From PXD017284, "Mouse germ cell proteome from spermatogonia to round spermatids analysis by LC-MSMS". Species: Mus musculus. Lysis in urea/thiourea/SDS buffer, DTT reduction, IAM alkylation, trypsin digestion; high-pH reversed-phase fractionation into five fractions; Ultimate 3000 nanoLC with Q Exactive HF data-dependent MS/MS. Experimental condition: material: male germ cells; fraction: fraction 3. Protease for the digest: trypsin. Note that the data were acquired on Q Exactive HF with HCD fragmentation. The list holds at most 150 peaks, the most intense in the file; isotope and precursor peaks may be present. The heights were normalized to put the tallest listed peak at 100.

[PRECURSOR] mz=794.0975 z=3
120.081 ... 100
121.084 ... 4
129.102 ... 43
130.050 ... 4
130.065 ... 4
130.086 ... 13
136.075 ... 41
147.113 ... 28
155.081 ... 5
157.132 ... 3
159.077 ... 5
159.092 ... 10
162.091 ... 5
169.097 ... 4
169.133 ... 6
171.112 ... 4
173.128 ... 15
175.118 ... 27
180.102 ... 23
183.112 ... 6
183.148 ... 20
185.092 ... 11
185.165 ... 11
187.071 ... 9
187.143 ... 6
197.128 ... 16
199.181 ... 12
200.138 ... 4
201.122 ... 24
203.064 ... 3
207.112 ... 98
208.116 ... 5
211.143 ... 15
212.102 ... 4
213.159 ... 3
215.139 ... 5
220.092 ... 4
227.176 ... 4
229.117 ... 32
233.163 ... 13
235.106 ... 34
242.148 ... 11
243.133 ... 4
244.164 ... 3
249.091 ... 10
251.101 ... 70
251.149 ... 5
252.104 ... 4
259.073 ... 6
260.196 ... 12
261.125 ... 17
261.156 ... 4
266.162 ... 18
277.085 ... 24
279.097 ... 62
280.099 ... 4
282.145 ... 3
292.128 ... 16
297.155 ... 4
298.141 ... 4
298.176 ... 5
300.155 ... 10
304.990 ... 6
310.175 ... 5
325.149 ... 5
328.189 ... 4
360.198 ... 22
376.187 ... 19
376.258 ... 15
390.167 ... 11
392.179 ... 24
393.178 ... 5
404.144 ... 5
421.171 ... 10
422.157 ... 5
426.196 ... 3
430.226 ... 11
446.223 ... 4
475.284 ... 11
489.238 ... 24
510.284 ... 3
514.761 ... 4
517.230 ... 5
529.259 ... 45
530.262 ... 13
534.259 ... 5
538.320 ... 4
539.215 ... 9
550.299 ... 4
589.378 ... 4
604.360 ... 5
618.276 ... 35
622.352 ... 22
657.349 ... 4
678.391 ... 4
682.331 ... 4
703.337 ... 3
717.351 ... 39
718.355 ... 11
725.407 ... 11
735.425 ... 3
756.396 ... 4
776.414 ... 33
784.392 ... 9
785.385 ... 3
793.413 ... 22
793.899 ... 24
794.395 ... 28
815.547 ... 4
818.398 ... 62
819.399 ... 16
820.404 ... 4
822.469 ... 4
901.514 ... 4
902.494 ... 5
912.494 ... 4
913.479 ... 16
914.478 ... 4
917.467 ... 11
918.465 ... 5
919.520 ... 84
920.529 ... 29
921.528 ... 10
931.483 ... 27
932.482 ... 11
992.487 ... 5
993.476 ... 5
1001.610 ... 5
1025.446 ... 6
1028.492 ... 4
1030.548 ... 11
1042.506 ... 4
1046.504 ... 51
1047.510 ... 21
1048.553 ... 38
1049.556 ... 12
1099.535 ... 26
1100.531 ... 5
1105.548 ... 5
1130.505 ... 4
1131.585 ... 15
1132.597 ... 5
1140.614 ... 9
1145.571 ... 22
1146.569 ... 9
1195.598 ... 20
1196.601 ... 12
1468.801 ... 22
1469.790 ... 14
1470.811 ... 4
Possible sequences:
1. SFGELLHKPLLVDLTVEEGQR, 99%
PTMs: none | Precursor error: -3.8 ppm | Matched intensity: 35% | Bond coverage: 15 of 20 | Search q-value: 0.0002 | Measured neutral mass: 2379.271 Da | Order not fixed by the main ion series: S1-F2, L6-H7, P9-L11, G19-Q20
Peaks accounted for: {"120.081": "immonium F", "121.084": "immonium F iso1", "175.118": "y1", "207.112": "a2", "208.116": "a2 iso1", "235.106": "b2", "282.145": "internal-GEL-H2O", "292.128": "b3", "300.155": "internal-GEL", "360.198": "y3", "393.178": "a4", "421.171": "b4", "489.238": "y4", "514.761": "y9-H2O++", "534.259": "b5", "538.320": "internal-PLLVD", "618.276": "y5", "717.351": "y6", "718.355": "y6 iso1", "725.407": "b13++", "784.392": "b7", "818.398": "y7", "819.399": "y7 iso1", "820.404": "y7 iso2", "912.494": "b8", "913.479": "y8-H2O", "914.478": "y8-H2O iso1", "931.483": "y8", "932.482": "y8 iso1", "1028.492": "y9-H2O", "1030.548": "b19-H2O++", "1046.504": "y9", "1047.510": "y9 iso1", "1145.571": "y10", "1146.569": "y10 iso1", "1468.801": "y13"}